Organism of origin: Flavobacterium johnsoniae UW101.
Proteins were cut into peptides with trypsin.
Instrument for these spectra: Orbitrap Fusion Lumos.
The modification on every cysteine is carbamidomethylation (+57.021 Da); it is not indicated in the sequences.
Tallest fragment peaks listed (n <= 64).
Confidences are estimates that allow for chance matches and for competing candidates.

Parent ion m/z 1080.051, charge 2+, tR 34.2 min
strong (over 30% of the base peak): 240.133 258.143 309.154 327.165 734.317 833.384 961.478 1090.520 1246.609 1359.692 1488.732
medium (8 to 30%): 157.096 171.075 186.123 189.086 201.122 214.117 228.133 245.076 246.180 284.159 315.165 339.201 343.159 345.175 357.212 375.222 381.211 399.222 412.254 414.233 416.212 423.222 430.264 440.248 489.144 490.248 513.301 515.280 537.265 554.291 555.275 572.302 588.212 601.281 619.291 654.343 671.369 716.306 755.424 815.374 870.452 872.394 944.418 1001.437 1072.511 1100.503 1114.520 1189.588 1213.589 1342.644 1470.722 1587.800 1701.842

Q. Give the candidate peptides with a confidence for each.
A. GVTSLNVELGVEKVDEDEVK (prob. 99%)

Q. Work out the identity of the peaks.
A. 157.096 [b2], 171.075 [int TS-H2O], 186.123 [int NV-CO], 189.086 [int TS], 201.122 [int VT], 214.117 [int NV], 228.133 [int LN], 240.133 [b3-H2O], 245.076 [int DE], 246.180 [y2], 258.143 [b3], 315.165 [int SLN], 327.165 [b4-H2O], 343.159 [int NVE], 345.175 [b4], 357.212 [y3-H2O], 375.222 [y3], 399.222 [int VELG], 414.233 [int SLNV], 416.212 [int TSLN], 440.248 [b5-H2O], 489.144 [int DEDE], 490.248 [y4], 554.291 [b6-H2O], 555.275 [b6-NH3], 572.302 [b6], 601.281 [y5-H2O], 619.291 [y5], 654.343 [b7-NH3], 671.369 [b7], 716.306 [y6-H2O], 734.317 [y6], 815.374 [y7-H2O], 833.384 [y7], 961.478 [y8], 1072.511 [y9-H2O], 1090.520 [y9], 1189.588 [y10], 1246.609 [y11], 1359.692 [y12], 1470.722 [y13-H2O], 1488.732 [y13], 1587.800 [y14], 1701.842 [y15]

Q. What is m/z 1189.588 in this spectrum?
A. m/z 1189.588 represents y10, namely the last 10 residues (VEKVDEDEVK), charge 1+.

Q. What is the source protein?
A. Octanoyltransferase (lipB, A5FIL6), residues 197 to 216.

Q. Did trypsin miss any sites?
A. n = 1; after K13.

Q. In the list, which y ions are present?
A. y2, y3, y4, y5, y6, y7, y8, y9, y10, y11, y12, y13, y14 and y15.